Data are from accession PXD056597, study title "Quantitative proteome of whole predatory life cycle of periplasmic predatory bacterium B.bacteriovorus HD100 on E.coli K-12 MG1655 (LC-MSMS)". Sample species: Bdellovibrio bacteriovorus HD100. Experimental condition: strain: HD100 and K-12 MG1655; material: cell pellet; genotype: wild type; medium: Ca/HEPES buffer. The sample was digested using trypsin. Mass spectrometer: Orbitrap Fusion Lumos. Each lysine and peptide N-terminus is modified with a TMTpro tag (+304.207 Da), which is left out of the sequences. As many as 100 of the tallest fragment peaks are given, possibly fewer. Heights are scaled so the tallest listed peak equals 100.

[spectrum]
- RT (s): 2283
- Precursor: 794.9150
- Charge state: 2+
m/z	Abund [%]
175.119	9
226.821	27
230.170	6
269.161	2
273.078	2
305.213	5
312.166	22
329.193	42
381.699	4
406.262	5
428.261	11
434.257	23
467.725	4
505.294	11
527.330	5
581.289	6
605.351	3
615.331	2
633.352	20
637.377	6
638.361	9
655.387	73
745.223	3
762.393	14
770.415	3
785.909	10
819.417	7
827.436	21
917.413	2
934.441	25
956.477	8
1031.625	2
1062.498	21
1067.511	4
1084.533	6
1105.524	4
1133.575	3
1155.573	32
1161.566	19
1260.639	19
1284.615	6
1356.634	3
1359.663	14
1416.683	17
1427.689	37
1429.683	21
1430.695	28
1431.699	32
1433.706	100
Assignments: y1 (175.119); y3 (329.193); y4 (428.261); y5 (527.330); y6 (655.387); y7 (770.415); y8 (827.436); y9 (956.477); y10 (1084.533); y11 (1155.573); b1 (434.257); b2 (505.294); b3 (633.352); b4 (762.393); b5 (819.417); b6 (934.441); b7 (1062.498); b8 (1161.566); b9 (1260.639); y3-17 (312.166); y6-17 (638.361); y10-17 (1067.511); b6-17 (917.413); a1 (406.262); a3 (605.351); a8 (1133.575); precursor-18^2+ (785.909); cleaved tag (305.213)
Best candidate: EAQEGDQVVPGR
Certainty: 0.99
Next best: none close
Elemental formula: C60[13C]7H110N18[15N]2O24
Theoretical neutral mass: 1587.8177 Da
Bond coverage: 10 of 11
Protein's organism: Bdellovibrio bacteriovorus